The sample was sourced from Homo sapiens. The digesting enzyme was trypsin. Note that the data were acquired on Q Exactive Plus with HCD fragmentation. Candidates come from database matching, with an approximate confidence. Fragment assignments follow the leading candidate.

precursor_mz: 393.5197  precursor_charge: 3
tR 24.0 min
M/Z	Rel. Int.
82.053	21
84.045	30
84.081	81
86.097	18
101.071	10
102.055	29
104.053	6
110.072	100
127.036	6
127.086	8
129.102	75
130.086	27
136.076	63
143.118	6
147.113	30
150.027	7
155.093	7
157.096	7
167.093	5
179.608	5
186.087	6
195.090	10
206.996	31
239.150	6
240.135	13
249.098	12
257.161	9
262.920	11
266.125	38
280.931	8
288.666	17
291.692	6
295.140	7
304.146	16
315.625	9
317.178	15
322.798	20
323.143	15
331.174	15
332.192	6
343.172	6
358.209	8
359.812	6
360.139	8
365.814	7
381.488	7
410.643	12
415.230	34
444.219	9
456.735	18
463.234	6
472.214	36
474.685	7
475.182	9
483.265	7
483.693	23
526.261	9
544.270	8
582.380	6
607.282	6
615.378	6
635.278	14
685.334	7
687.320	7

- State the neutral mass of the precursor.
  Mass (neutral) 1177.537 Da, computed as (m/z − 1.00728) × 3.

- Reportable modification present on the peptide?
  The answer is no.

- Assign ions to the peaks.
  {"147.113": "y1+ +K", "358.209": "y3+ +PN", "179.608": "y3++", "415.230": "y4+ +G", "544.270": "y5+ +E", "343.172": "b3+ +GRE", "472.214": "b4+ +E", "635.278": "b5+ +Y", "129.102": "y1-H2O+", "130.086": "y1-NH3+", "526.261": "y5-H2O+", "444.219": "a4+", "607.282": "a5+", "84.045": "imm E-H2O", "84.081": "imm K-NH3", "102.055": "imm E", "136.076": "imm Y"}

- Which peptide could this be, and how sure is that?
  {"GREEYEGPNK": "confident, 99%"}